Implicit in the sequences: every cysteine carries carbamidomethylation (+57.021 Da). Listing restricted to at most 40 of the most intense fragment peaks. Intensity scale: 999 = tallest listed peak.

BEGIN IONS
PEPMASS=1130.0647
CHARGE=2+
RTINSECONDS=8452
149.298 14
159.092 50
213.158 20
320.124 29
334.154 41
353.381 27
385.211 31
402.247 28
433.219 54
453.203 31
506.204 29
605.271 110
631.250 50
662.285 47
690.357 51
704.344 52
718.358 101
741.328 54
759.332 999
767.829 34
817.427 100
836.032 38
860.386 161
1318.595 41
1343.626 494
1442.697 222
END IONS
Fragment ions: 662.285 = y5+; 759.332 = y6+; 860.386 = y7+; 1343.626 = y11+; 1442.697 = y12+; 213.158 = b2+; 385.211 = b4+; 718.358 = b6+; 817.427 = b7+; 741.328 = y6-H2O+; 320.124 = internal GDF; 334.154 = internal FW; 453.203 = internal PPEE; 506.204 = internal GDFW; 159.092 = immonium W
Matches:
1) LVGDFWVVPSWLTPPEECK (strong)
Precursor mass error: +3.0 ppm | Cleavages seen: 8 of 18 | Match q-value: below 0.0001 | Source protein: Ribosomal protein L11 methyltransferase (prmA, Q6MI97) | Position in protein: 108-126 | Residues whose order the peaks leave open: L1-V2, G3-D4, F5-W6, P9-L12, P15-K19

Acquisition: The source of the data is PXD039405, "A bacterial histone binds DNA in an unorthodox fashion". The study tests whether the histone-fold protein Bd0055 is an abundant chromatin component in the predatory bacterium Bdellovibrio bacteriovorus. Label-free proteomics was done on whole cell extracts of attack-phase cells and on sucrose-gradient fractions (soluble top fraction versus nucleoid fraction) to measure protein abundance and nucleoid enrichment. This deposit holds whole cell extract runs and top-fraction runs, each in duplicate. Recorded for this sample: organism: Bdellovibrio bacteriovorus; material: cells; extract: whole cell extract; method: Q Exactive, HCD, 120 min gradient. The protease used was trypsin. For these spectra the fragmentation method was HCD.